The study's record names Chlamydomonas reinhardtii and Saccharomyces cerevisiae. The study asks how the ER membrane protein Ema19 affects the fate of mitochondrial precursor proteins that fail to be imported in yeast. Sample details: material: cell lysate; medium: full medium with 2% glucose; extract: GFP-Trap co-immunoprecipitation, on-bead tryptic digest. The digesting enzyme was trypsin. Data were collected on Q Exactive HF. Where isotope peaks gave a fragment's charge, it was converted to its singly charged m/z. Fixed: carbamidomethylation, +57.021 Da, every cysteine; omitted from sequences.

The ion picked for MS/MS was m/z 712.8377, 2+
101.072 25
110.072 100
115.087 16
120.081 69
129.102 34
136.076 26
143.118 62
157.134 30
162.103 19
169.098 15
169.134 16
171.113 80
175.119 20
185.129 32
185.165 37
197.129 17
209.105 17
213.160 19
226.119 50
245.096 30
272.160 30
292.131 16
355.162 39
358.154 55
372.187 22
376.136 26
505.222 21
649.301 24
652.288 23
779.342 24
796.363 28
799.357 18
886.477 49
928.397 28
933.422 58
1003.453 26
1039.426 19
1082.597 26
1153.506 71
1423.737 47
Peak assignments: 358.154 is y3 +HAM, 505.222 is y4 +F, 652.288 is y5 +F, 799.357 is y6 +F, 928.397 is y7 +E, 1153.506 is y9 +PQ, 171.113 is b2 +GL, 272.160 is b3 +T, 1039.426 is y8-NH3, 143.118 is a2, 209.105 is internal-HA, 226.119 is internal-PQ, 355.162 is internal-PQE, 649.301 is internal-PQEFF, 796.363 is internal-PQEFFF, 101.072 is Q immonium, 110.072 is H immonium, 120.081 is F immonium
Interpretation: GLTPQEFFFHAM
Confidence: 0.99
PTMs: none
Theoretical neutral mass: 1423.6595 Da
Bonds covered: 7 of 11
Cleavage: one end was not made by the enzyme
Order taken from the database: G1-L2, P4-Q5, H10-M12